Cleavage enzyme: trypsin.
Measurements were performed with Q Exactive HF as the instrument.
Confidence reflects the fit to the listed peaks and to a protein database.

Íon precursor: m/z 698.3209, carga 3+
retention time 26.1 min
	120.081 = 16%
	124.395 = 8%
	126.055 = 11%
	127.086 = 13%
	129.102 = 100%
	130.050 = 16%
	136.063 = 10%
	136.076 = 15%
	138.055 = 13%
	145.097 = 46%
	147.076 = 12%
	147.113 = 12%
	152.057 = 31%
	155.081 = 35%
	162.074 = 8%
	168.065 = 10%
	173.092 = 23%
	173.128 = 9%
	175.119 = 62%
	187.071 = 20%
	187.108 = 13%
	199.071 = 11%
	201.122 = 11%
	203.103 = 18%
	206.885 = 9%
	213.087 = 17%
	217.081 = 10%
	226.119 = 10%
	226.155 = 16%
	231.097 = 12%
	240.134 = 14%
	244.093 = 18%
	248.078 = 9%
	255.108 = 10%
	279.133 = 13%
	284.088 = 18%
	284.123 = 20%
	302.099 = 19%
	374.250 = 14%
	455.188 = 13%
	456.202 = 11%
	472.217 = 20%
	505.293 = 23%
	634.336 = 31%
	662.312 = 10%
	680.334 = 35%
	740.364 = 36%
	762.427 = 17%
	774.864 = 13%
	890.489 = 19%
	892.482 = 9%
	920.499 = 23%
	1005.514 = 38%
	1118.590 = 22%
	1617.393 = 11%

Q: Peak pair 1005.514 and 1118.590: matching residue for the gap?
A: The match is leucine or isoleucine (L/I): gap 113.076, residue mass 113.084.

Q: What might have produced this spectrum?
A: ATEGDAGDEEIDQKEMAKR - 99%

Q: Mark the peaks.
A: 175.12 (y1), 374.25 (y3), 505.29 (y4), 634.34 (y5), 762.43 (y6), 890.49 (y7), 1005.51 (y8), 1118.59 (y9), 774.86 (y13++), 173.09 (b2), 680.33 (y11-NH3++), 155.08 (b2-H2O), 284.12 (b3-H2O), 145.10 (a2), 244.09 (internal GDA), 284.09 (internal EGD-H2O), 302.10 (internal EGD)

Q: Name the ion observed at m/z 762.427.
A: m/z 762.427 is due to y6, that is, the last 6 residues (KEMAKR), charge 1+.

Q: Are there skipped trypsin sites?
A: 2; cleavage was missed after K14 and K18.

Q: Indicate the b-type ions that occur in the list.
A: b2.

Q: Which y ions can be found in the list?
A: y1, y3, y4, y5, y6, y7, y8, y9 and y13.